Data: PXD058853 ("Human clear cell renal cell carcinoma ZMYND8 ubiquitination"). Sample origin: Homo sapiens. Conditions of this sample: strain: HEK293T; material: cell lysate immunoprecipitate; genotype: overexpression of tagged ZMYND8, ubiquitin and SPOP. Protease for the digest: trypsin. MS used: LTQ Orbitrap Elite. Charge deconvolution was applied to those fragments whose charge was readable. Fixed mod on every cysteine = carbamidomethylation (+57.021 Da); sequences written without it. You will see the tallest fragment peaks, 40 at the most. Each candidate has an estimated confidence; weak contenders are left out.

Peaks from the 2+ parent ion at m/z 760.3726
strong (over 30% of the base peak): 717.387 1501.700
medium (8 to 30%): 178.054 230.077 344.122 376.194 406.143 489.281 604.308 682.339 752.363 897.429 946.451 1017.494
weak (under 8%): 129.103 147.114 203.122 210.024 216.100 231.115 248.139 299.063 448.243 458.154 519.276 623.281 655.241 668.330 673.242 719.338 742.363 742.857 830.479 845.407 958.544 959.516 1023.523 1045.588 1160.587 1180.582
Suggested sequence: QGSSDSQILDLSNR - 99%
Modifications: none
Chemical formula: C60H102N20O26
Calculated monoisotopic mass: 1518.7274 Da
Share of listed intensity explained: 23%
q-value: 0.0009
Protein's organism: Homo sapiens
Observed mass: 1518.731 Da
Peptide ends: one end was not made by the enzyme
Assignments: 717.387 is y_6, 489.281 is y_4, 604.308 is y_5, 376.194 is y_3, 458.154 is b_5-NH3, 830.479 is y_7, 1045.588 is y_9, 673.242 is b_7-NH3, 1160.587 is y_10, 958.544 is y_8